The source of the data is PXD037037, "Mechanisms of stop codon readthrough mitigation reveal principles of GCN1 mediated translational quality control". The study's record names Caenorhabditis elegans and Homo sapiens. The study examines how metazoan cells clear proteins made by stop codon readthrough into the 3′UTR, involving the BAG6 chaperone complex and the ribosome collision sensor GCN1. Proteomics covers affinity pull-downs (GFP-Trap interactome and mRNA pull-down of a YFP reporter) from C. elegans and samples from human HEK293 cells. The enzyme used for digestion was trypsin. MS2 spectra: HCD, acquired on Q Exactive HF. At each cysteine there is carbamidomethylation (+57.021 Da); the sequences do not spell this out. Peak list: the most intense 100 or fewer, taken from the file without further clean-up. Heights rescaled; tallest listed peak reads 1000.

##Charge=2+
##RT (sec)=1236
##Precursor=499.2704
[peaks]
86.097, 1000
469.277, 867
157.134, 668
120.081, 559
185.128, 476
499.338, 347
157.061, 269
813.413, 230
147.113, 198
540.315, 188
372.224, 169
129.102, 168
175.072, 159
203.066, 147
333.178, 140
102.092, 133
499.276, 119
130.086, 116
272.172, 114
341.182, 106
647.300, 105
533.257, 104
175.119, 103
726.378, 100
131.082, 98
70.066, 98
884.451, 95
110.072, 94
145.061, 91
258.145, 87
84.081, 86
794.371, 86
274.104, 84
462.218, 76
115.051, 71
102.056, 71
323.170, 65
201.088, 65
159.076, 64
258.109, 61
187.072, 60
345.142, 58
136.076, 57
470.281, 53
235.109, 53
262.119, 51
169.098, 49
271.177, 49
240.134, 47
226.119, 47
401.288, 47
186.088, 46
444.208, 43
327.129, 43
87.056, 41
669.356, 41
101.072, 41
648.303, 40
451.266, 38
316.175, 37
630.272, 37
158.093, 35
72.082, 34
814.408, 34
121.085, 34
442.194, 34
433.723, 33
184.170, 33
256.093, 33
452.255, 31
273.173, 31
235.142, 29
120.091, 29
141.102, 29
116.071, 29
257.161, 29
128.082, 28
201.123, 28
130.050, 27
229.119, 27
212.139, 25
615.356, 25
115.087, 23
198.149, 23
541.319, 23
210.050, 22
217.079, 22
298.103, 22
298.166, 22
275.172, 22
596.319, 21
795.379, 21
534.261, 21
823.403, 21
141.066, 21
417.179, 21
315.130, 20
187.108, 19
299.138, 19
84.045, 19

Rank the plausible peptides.
LASGEAPPQK, 0.99

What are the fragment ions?
70.066	imm(P)
84.045	imm(E-H2O)
84.081	imm(K-NH3)
86.097	imm(L/I)
101.072	imm(Q)
102.056	imm(E)
129.102	y1-H2O
130.086	y1-NH3
131.082	internal-AS-CO
141.066	internal-AS-H2O
141.102	internal-AP-CO
145.061	internal-SG
147.113	y1
157.134	a2
159.076	internal-AS
169.098	internal-AP
185.128	b2
187.072	internal-GE
201.088	internal-EA
226.119	internal-PQ
256.093	internal-SGE-H2O
257.161	y2-H2O
258.109	internal-GEA
258.145	y2-NH3
274.104	internal-SGE
275.172	y2
323.170	internal-PPQ
345.142	internal-ASGE
372.224	y3
433.723	y9-H2O 2+
451.266	y4-H2O
452.255	y4-NH3
469.277	y4
470.281	y4 isotope
540.315	y5
541.319	y5 isotope
669.356	y6
726.378	y7
813.413	y8
884.451	y9

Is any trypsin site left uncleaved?
None were missed.

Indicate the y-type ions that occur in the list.
y1, y2, y3, y4, y5, y6, y7, y8 and y9.